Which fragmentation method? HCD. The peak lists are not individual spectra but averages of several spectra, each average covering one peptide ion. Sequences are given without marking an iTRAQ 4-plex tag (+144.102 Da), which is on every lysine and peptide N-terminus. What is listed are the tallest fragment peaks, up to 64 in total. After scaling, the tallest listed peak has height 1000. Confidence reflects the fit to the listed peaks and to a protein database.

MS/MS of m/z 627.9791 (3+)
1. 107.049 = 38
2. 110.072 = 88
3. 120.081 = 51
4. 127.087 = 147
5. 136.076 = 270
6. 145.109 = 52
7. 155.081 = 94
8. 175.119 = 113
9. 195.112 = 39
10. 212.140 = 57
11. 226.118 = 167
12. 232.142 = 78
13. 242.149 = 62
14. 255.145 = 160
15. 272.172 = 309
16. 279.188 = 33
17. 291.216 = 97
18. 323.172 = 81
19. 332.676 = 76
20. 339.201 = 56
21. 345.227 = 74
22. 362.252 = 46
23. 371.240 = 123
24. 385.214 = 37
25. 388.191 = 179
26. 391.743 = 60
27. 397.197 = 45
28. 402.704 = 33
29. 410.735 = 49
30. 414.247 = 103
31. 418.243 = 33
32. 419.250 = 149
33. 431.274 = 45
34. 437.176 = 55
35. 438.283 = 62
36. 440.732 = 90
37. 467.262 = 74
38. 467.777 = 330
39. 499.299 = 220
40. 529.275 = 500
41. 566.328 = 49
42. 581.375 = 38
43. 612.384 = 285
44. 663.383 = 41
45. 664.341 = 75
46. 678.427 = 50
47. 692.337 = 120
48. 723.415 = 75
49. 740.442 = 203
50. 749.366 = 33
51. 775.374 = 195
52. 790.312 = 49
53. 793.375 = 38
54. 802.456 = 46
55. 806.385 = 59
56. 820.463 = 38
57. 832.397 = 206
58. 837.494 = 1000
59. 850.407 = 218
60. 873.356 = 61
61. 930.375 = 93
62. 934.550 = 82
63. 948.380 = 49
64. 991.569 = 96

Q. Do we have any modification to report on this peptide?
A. Yes; phosphorylation on S3.

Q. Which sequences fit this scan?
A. SLS(ph)DYTGPPQLQVPR - confident, 99%

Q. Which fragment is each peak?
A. internal GP-28 at 127.087, immonium Y at 136.076, intact tag at 145.109, internal GP at 155.081, y1 at 175.119, internal PP at 195.112, internal PQ at 226.118, b1 at 232.142, internal QL at 242.149, y2-17 at 255.145, y2 at 272.172, internal PPQ at 323.172, internal PQL at 339.201, b2 at 345.227, y3 at 371.240, y7-17^2 at 410.735, b3-98 at 414.247, y7^2 at 419.250, internal PQLQ at 467.262, y8^2 at 467.777, y4 at 499.299, b4-98 at 529.275, internal PQLQV at 566.328, y5 at 612.384, internal PPQLQV at 663.383, b5-98 at 692.337, y6-17 at 723.415, y6 at 740.442, b5 at 790.312, y7-17 at 820.463, y7 at 837.494, b7-98 at 850.407, b6-18 at 873.356, b7-18 at 930.375, y8 at 934.550, b7 at 948.380, y9 at 991.569

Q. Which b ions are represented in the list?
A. b1, b2, b5 and b7.